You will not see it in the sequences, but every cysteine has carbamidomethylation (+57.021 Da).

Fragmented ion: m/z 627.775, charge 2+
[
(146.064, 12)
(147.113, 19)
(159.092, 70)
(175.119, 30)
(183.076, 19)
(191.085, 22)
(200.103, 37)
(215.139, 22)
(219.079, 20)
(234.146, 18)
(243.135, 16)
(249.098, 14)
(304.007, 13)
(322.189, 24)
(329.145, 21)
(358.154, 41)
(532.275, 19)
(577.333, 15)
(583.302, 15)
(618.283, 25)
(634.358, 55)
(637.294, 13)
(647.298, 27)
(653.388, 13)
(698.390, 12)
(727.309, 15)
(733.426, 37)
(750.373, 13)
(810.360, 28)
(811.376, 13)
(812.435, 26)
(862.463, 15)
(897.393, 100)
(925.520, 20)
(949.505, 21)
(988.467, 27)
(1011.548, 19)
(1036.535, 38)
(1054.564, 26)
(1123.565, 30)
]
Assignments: 159.092 immonium W | 175.119 y1 | 358.154 b3 | 532.275 y4 | 647.298 y5 | 810.360 y6 | 897.393 y7
Rank 1: NGWSYDVEER (prob. 99%)
Elemental formula: C54H75N15O20 | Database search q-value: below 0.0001 | Protein match: NADH dehydrogenase [ubiquinone] iron-sulfur protein 4, mitochondrial (NDUFS4, Q02375) | Residues: 141-150 | Species: Bos taurus | Neutral mass: 1253.535 Da | Residues the ladder does not order: N1-W3, V7-E9
Likely also present: MSSSEVGPFVSK/2 at m/z 627.81, with 147.113 y1 | 219.079 b2 | 234.146 y2 | 577.333 y5 | 634.358 y6 | 733.426 y7 | 862.463 y8 | 1036.535 y10 | 1123.565 y11

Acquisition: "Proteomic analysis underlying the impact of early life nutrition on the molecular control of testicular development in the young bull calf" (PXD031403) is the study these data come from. Source species: Bos taurus. Sample details: material: testes parenchyma. Proteins were proteolysed with trypsin. Which instrument and fragmentation? Q Exactive and HCD.